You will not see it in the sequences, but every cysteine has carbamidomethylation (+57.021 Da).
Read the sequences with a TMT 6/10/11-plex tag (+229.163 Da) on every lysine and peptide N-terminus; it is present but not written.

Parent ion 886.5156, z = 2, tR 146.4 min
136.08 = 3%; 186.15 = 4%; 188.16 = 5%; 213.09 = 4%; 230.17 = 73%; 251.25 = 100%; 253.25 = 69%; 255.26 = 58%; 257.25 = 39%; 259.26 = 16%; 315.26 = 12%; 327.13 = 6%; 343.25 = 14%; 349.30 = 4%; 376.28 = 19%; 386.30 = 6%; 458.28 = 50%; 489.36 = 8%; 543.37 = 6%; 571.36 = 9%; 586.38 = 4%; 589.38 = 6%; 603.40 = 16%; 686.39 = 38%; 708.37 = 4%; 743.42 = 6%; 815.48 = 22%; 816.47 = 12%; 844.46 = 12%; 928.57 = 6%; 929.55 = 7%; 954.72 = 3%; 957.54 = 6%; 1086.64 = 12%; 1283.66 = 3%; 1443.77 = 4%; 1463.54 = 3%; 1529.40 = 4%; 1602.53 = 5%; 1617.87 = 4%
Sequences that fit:
1. LDLN(+0.98)GTLPDNLK (prob. 0.99)
Calculated mass: 1771.0133 Da | Matched intensity: 50% | Backbone bonds with an ion: 10 of 11 | Protein match: Arachidonate 5-lipoxygenase (MGAL_10B085277, A0A8B6DH95) | Residues: 258-269 | Taxon: Mytilus galloprovincialis
Peak annotations: {"230.17": "tag ion", "315.26": "a1", "327.13": "internal PDN", "343.25": "b1", "376.28": "y1", "458.28": "b2", "489.36": "y2", "543.37": "a3", "571.36": "b3", "586.38": "y3-NH3", "603.40": "y3", "686.39": "b4", "743.42": "b5", "815.48": "y5", "816.47": "a6", "844.46": "b6", "928.57": "y6", "929.55": "a7", "957.54": "b7", "1086.64": "y8", "1283.66": "b10"}

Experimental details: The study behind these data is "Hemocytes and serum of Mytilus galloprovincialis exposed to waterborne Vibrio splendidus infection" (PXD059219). The specimen is from Mytilus galloprovincialis. Recorded for this sample: run type: fraction series; material: hemocytes; tmt mix: 5 control and 5 Vibrio splendidus infected pools; fraction: high pH fraction 5. Protease for the digest: trypsin. MS used: LTQ Orbitrap Elite.